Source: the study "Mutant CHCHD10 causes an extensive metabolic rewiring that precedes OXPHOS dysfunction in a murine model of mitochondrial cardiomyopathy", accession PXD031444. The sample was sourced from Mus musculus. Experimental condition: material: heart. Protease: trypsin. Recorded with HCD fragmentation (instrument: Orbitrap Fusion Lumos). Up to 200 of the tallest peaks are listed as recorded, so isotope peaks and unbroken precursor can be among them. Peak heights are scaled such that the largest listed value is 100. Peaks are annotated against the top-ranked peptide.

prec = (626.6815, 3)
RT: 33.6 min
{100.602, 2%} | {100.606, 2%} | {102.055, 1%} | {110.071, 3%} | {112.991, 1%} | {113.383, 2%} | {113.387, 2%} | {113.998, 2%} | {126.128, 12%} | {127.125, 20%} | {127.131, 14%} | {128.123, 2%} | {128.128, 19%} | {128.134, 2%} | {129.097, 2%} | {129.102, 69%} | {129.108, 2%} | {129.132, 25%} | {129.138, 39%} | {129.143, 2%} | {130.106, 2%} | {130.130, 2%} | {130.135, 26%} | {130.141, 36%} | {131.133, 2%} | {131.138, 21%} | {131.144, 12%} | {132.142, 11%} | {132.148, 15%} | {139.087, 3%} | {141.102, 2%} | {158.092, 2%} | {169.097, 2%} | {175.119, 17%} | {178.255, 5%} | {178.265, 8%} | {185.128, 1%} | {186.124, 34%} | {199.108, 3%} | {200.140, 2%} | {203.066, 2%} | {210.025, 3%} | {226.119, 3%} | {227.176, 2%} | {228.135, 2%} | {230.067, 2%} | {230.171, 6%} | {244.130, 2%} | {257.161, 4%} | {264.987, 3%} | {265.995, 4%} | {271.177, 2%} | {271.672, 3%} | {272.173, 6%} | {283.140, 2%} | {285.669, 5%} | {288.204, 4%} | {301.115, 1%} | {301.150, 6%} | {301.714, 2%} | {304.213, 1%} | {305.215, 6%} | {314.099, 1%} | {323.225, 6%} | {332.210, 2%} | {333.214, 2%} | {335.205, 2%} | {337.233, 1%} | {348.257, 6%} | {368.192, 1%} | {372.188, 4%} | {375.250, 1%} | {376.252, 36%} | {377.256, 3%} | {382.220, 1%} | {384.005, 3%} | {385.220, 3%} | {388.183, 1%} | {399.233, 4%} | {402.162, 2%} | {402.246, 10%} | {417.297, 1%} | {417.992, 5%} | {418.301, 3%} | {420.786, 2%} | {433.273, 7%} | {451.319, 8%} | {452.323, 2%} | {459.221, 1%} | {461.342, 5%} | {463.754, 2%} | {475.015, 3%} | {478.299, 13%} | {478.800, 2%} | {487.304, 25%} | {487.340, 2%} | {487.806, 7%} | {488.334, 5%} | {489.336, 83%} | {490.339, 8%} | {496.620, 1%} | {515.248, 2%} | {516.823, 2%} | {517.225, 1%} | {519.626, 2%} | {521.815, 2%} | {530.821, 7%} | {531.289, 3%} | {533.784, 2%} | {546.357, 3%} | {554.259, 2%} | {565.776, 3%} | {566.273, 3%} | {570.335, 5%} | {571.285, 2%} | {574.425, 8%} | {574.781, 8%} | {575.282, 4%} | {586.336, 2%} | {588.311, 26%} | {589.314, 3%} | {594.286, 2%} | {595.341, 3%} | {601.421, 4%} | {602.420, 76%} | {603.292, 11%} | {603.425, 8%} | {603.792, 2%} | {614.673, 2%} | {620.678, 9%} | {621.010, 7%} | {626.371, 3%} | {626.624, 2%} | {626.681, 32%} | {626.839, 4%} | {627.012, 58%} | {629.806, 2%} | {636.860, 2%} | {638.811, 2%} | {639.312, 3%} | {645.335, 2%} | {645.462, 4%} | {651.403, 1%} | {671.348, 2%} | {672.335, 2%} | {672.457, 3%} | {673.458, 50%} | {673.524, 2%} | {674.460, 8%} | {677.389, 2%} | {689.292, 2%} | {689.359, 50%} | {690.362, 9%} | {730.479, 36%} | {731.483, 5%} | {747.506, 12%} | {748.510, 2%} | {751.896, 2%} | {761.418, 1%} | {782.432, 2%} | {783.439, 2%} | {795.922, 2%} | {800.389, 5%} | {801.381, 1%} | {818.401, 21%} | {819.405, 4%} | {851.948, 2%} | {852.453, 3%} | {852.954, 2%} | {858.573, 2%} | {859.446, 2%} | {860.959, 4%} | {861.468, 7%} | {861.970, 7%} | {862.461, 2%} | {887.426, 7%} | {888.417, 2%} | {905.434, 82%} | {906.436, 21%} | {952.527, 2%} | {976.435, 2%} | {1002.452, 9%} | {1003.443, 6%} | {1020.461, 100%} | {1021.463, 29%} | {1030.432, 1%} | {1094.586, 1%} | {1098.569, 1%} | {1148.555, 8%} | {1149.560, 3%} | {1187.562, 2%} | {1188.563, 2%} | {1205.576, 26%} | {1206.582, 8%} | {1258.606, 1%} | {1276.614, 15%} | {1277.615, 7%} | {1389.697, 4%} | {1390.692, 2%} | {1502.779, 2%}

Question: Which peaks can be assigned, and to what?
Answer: 175.119 = y1, 288.204 = y2, 402.246 = y3, 531.289 = y4, 588.311 = y5, 689.359 = y6, 818.401 = y7, 905.434 = y8, 1020.461 = y9, 185.128 = b2, 858.573 = b6, 487.304 = b7^2, 530.821 = b8^2, 595.341 = b9^2, 795.922 = b13^2, 852.453 = b14^2, 158.092 = y1-NH3, 271.177 = y2-NH3, 385.220 = y3-NH3, 571.285 = y5-NH3, 671.348 = y6-H2O, 672.335 = y6-NH3, 800.389 = y7-H2O, 801.381 = y7-NH3, 887.426 = y8-H2O, 1002.452 = y9-H2O, 1003.443 = y9-NH3, 420.786 = b6-H2O^2, 478.299 = b7-H2O^2, 521.815 = b8-H2O^2, 586.336 = b9-H2O^2, 636.860 = b10-H2O^2, 620.678 = p-H2O^3, 626.681 = p^3, 200.140 = int. NI-CO, 203.066 = int. DS, 227.176 = int. LL, 228.135 = int. NI, 301.115 = int. GEN, 402.162 = int. TGEN, 102.055 = imm(E), 305.215 = tag ion, 126.128 = reporter, 127.125 = reporter, 127.131 = reporter, 128.123 = reporter, 128.128 = reporter, 128.134 = reporter, 129.132 = reporter, 129.138 = reporter, 129.143 = reporter, 130.130 = reporter, 130.135 = reporter, 130.141 = reporter, 131.133 = reporter, 131.138 = reporter, 131.144 = reporter, 132.142 = reporter, 132.148 = reporter, 478.800 = b7-H2O^2+i, 487.806 = b7^2+i, 589.314 = y5+i, 621.010 = p-H2O^3+i, 627.012 = p^3+i, 690.362 = y6+i, 819.405 = y7+i, 852.954 = b14^2+i, 906.436 = y8+i, 1021.463 = y9+i

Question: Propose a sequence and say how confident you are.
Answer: ALLAGK(tmtpro)DSETGENIR
ID confidence: near certain